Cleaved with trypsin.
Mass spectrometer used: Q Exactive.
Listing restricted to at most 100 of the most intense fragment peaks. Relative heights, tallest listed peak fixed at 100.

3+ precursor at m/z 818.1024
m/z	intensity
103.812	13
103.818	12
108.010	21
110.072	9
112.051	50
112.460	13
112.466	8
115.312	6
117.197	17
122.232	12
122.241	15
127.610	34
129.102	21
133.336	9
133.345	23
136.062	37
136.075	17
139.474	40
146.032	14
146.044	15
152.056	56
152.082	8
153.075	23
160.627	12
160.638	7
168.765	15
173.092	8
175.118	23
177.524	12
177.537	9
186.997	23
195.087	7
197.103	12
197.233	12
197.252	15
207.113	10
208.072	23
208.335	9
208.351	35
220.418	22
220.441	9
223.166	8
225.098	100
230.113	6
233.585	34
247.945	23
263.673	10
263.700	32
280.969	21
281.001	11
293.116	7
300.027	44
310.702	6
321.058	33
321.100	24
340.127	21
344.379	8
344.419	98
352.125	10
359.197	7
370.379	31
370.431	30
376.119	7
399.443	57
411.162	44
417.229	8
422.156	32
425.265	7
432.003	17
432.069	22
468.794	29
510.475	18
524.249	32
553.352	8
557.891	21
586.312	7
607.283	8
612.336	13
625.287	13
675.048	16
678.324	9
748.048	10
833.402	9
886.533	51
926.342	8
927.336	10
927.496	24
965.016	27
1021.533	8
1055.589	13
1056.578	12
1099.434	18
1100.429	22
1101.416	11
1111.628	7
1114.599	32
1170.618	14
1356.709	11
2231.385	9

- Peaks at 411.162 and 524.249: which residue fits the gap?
  The separation is 113.087, consistent with leucine or isoleucine (L/I) at residue mass 113.084.

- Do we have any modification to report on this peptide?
  Nope.

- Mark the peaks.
  110.072 is H immonium, 175.118 is y1, 197.103 is a2, 225.098 is b2, 340.127 is b3, 411.162 is b4, 425.265 is y3, 524.249 is b5, 553.352 is y4, 607.283 is b6-H2O, 625.287 is b6, 678.324 is b7-H2O, 927.496 is y8, 965.016 is y18++, 1055.589 is y9, 1114.599 is y21++, 1170.618 is y10, 1356.709 is y12

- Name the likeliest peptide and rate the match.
  SHDALTAVTSLSVDKTSGEKHLR, probability 90%

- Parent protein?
  Large ribosomal subunit protein bL32 (rpmF, P0A7N5, Escherichia coli), residues 18 to 40.

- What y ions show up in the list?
  y1, y3, y4, y8, y9, y10, y12, y18 and y21.

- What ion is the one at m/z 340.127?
  mz=340.127; ion=b3; description=the first 3 residues (SHD), charge 1+

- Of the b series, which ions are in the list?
  b2, b3, b4, b5 and b6.